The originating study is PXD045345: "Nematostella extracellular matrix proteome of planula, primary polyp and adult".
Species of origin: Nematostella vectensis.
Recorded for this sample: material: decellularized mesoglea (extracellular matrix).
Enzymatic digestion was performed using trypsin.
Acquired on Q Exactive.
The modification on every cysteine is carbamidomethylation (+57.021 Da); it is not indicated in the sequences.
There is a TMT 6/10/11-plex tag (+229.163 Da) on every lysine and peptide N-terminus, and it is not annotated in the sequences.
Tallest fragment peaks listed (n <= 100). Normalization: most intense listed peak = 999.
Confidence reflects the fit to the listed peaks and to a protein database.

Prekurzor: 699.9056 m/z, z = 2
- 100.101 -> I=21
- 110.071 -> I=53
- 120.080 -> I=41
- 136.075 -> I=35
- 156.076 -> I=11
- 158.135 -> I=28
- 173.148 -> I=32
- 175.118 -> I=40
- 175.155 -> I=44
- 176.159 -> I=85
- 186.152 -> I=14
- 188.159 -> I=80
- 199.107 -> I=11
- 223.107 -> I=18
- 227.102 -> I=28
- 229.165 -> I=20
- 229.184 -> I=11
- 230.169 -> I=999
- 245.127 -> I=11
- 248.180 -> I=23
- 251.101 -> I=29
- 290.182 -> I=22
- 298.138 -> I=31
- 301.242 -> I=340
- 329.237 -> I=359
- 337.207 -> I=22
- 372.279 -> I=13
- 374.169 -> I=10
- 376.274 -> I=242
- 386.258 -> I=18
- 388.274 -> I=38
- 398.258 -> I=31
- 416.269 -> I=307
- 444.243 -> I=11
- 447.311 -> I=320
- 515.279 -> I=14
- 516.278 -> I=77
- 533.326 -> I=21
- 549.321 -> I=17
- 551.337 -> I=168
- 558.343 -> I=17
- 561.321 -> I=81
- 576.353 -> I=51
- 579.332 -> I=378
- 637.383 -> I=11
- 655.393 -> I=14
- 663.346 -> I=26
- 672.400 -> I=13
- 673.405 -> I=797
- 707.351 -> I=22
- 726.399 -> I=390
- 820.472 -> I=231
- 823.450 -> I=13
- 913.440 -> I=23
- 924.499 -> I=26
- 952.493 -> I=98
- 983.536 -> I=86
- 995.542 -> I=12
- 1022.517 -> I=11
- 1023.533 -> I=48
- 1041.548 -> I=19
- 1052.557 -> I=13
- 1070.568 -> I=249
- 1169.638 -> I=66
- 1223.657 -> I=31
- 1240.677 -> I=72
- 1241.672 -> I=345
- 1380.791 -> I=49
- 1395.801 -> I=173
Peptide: VSYFPEAK (confidence 99%)
Modifications: only the fixed ones | Mass error: +0.4 ppm | Matched intensity: 79% | Cleavages seen: 7 of 7 | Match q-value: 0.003 | Protein: Calponin-homology (CH) domain-containing protein (NEMVEDRAFT_v1g239614, A7RNL3) | Position in protein: 582-589 | Organism: Nematostella vectensis | Termini: one end was not made by the enzyme
Peak assignments:
m/z 376.274: y1+
m/z 447.311: y2+
m/z 576.353: y3+
m/z 673.405: y4+
m/z 337.207: y4++
m/z 820.472: y5+
m/z 983.536: y6+
m/z 1070.568: y7+
m/z 329.237: b1+
m/z 416.269: b2+
m/z 579.332: b3+
m/z 726.399: b4+
m/z 823.450: b5+
m/z 952.493: b6+
m/z 1023.533: b7+
m/z 558.343: y3-H2O+
m/z 655.393: y4-H2O+
m/z 1052.557: y7-H2O+
m/z 398.258: b2-H2O+
m/z 561.321: b3-H2O+
m/z 301.242: a1+
m/z 388.274: a2+
m/z 551.337: a3+
m/z 924.499: a6+
m/z 995.542: a7+
m/z 199.107: internal PE-CO
m/z 223.107: internal SY-CO
m/z 227.102: internal PE
m/z 245.127: internal FP
m/z 251.101: internal SY
m/z 298.138: internal PEA
m/z 374.169: internal FPE
m/z 120.080: Imm-F
m/z 136.075: Imm-Y
m/z 230.169: tag ion